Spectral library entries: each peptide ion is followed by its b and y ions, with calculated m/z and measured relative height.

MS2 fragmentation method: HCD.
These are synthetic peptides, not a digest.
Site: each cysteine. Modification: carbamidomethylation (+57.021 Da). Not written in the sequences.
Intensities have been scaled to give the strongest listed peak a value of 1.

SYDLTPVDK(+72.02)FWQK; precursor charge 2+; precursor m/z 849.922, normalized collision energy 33
366.13 [1.000] b3;
1119.58 [0.932] y8;
251.10 [0.301] b2;
461.25 [0.222] y3;
1220.63 [0.196] y9;
608.32 [0.192] y4;
923.46 [0.190] y6;
808.44 [0.153] y5;
147.11 [0.127] y1;
580.26 [0.126] b5;
560.30 [0.079] y8 2+;
275.17 [0.077] y2;
1022.53 [0.065] y7;
479.21 [0.044] b4;
1448.74 [0.043] y11;
1333.72 [0.022] y10;
610.82 [0.017] y9 2+

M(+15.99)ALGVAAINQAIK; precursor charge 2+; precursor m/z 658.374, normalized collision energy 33
984.58 [1.000] y10;
219.08 [0.793] b2;
332.16 [0.783] b3;
147.11 [0.422] y1;
757.46 [0.363] y7;
1097.67 [0.298] y11;
927.56 [0.279] y9;
743.41 [0.265] b8;
573.34 [0.250] y5;
559.29 [0.235] b6;
686.42 [0.211] y6;
389.19 [0.141] b4;
260.20 [0.117] y2;
331.23 [0.109] y3;
459.29 [0.091] y4;
488.25 [0.088] b5

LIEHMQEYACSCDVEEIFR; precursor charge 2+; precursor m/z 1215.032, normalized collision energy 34
1548.65 [1.000] y12;
792.43 [0.931] y6;
175.12 [0.810] y1;
1385.58 [0.738] y11;
493.28 [0.710] b4;
1154.51 [0.558] y9;
624.32 [0.469] b5;
1314.55 [0.441] y10;
1677.69 [0.433] y13;
1936.79 [0.429] y15;
1805.75 [0.374] y14;
435.27 [0.323] y3;
564.31 [0.316] y4;
752.38 [0.312] b6;
322.19 [0.294] y2;
881.42 [0.290] b7;
693.36 [0.240] y5;
227.18 [0.199] b2;
907.45 [0.198] y7;
1067.48 [0.184] y8;
1115.52 [0.179] b9;
1044.48 [0.164] b8;
1037.43 [0.144] y16 2+

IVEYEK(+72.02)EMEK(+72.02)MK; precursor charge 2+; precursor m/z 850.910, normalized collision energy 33
213.16 [1.000] b2;
867.40 [0.721] y6;
1067.51 [0.715] y7;
1488.66 [0.600] y10;
1359.62 [0.589] y9;
1196.55 [0.571] y8;
478.27 [0.563] y3;
738.35 [0.556] y5;
342.20 [0.448] b3;
607.31 [0.388] y4;
278.15 [0.253] y2;
147.11 [0.229] y1;
534.26 [0.071] y7 2+;
1587.73 [0.069] y11;
680.31 [0.051] y9 2+;
634.31 [0.049] b5;
505.27 [0.037] b4;
963.47 [0.029] b7;
598.78 [0.026] y8 2+

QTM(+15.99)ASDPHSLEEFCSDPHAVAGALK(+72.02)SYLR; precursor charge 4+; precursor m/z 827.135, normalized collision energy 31
727.91 [1.000] y13 2+;
1149.66 [0.496] y10;
1050.59 [0.451] y9;
538.30 [0.429] y4;
979.56 [0.380] y8;
1220.70 [0.375] y11;
175.12 [0.244] y1;
908.95 [0.187] y16 2+;
679.38 [0.149] y12 2+;
922.54 [0.117] y7;
738.41 [0.116] y5;
426.25 [0.105] y6 2+;
230.11 [0.097] b2;
451.27 [0.090] y3;
1454.81 [0.084] y13;
650.24 [0.083] b6;
448.19 [0.077] b4;
698.34 [0.074] y18 3+;
288.20 [0.055] y2;
851.50 [0.050] y6;
1357.76 [0.048] y12;
745.32 [0.047] b13 2+;
535.22 [0.034] b5;
671.78 [0.032] b12 2+;
1228.02 [0.028] b23 2+;
606.31 [0.025] y16 3+;
655.33 [0.023] y17 3+;
828.94 [0.022] y15 2+;
1044.47 [0.019] b28 3+;
525.80 [0.016] y9 2+;
1280.12 [0.015] y22 2+;
490.28 [0.011] y8 2+;
923.41 [0.011] b25 3+;
377.15 [0.010] b3;
575.33 [0.009] y10 2+